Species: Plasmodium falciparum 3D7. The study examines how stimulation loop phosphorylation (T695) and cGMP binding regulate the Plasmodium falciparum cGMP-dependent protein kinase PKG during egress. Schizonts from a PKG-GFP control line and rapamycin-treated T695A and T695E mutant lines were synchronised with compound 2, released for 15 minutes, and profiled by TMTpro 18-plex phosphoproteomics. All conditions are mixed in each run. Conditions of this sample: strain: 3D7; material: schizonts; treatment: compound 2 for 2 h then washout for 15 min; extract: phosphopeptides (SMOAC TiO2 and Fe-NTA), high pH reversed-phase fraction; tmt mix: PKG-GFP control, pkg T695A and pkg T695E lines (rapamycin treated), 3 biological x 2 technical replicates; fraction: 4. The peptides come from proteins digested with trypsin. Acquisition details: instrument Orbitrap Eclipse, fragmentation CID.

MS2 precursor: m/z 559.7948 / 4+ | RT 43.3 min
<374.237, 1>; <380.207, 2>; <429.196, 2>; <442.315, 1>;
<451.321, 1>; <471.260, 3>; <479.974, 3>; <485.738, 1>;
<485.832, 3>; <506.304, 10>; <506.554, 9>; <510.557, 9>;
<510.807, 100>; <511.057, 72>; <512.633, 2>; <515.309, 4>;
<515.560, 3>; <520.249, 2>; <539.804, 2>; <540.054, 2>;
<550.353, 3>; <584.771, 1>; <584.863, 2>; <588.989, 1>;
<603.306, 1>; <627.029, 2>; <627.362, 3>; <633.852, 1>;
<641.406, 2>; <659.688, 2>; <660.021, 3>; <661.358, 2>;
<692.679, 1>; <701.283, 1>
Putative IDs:
1) (+304.21)-S(+79.97)NDRLS(+79.97)ESK(+304.21)K(+304.21) 0.90
Modified residues: a TMTpro tag on the N-terminus, phosphorylation on S1, phosphorylation on S6, a TMTpro tag on K9 and a TMTpro tag on K10
Formula: C70[13C]21H159N19[15N]6O34P2
Calculated monoisotopic mass: 2235.1483 Da
Intensity explained: 11%
Backbone bonds with an ion: 8 of 9
From protein: Serine/arginine-rich splicing factor 4 (PF3D7_1022400, Q8IJI0)
Residues: 410-419
Species: Plasmodium falciparum
Measured neutral mass: 2235.150 Da
Stretches of unproven order: N2-D3
Annotated peaks:
m/z 380.21: b4-H3PO4++
m/z 429.20: b4++
m/z 442.32: y2++
m/z 451.32: y1
m/z 485.74: b5++
m/z 485.83: y3++
m/z 512.63: y7+++
m/z 520.25: b6-H3PO4++
m/z 550.35: y4++
m/z 584.77: b7-H3PO4++
m/z 584.86: y5-H3PO4++
m/z 588.99: y9+++
m/z 603.31: b3-H3PO4
m/z 633.85: y5++
m/z 641.41: y6-H3PO4++
m/z 701.28: b3